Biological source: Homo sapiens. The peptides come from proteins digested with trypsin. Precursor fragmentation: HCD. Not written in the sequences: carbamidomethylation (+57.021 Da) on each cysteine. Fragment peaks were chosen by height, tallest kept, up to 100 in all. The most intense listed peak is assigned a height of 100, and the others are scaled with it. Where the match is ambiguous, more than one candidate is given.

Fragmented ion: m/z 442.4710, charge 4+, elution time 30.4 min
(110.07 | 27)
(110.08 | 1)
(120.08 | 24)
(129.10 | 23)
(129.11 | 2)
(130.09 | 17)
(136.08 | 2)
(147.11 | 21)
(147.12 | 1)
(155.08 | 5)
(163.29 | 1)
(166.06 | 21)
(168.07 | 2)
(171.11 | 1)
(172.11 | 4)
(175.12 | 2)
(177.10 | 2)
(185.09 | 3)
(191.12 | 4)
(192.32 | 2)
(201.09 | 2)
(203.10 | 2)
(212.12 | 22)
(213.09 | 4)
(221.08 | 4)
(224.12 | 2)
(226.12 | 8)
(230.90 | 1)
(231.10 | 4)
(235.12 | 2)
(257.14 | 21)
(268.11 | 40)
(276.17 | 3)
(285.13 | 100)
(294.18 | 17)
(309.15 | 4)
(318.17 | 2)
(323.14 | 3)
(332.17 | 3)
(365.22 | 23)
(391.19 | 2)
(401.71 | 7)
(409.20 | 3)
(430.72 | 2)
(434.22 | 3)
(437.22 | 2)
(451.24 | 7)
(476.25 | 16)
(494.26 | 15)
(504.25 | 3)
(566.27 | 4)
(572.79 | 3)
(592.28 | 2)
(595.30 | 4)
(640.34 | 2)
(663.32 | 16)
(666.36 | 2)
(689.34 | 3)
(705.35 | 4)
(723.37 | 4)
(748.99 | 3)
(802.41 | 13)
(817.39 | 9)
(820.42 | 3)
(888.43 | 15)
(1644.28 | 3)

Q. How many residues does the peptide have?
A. The peptide is 16 residues long.

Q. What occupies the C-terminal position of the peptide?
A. Lysine (K).

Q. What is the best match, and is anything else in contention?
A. FHPDKNHAPGATEAFK
Posterior probability: 0.99

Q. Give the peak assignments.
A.
mz,ion
110.07,imm. H
120.08,imm. F
129.10,y1-H2O
130.09,y1-NH3
147.11,y1
155.08,internal-PG
185.09,internal-PD-CO
201.09,internal-EA
203.10,internal-TE-CO
213.09,internal-PD
226.12,internal-APG
231.10,internal-TE
235.12,internal-HP
257.14,a2
276.17,y2-H2O
285.13,b2
294.18,y2
323.14,internal-NHA
365.22,y3
401.71,y8-H2O^2
451.24,internal-KNHA
476.25,y4-H2O
494.26,y4
592.28,internal-PDKNH
595.30,y5
663.32,internal-PDKNHA
705.35,y7-H2O
723.37,y7
802.41,y8-H2O
820.42,y8

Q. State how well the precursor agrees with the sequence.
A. Referenced to the computed m/z of 442.4707, the error is +0.7 ppm.

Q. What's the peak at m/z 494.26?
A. The peak at m/z 494.26 comes from y4, that is, the last 4 residues (EAFK), charge 1+.